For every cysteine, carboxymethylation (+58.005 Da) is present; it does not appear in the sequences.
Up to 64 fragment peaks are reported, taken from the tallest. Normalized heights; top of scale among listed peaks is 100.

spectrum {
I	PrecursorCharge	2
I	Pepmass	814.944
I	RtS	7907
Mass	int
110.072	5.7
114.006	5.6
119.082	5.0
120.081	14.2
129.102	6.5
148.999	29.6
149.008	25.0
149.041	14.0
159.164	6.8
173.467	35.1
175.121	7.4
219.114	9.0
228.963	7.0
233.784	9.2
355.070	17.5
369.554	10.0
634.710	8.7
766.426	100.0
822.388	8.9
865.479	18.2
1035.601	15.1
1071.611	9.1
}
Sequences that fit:
* FALDFGLVPAPPAGTR (0.90)
Modified residues: none; Share of listed intensity explained: 40%; Protein: Trans-3-hydroxy-L-proline dehydratase (L3HYPDH, Q96EM0); Taxon: Homo sapiens
Ions assigned:
120.081 → imm. F
175.121 → y1
219.114 → b2
766.426 → y8
1035.601 → y11

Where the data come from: The specimen is from Homo sapiens. Sample details: material: immortalized podocytes, streptavidin pulldown; treatment: BioID bait Cdc42; genotype: wild type. Digest: trypsin. Measured on Orbitrap Fusion.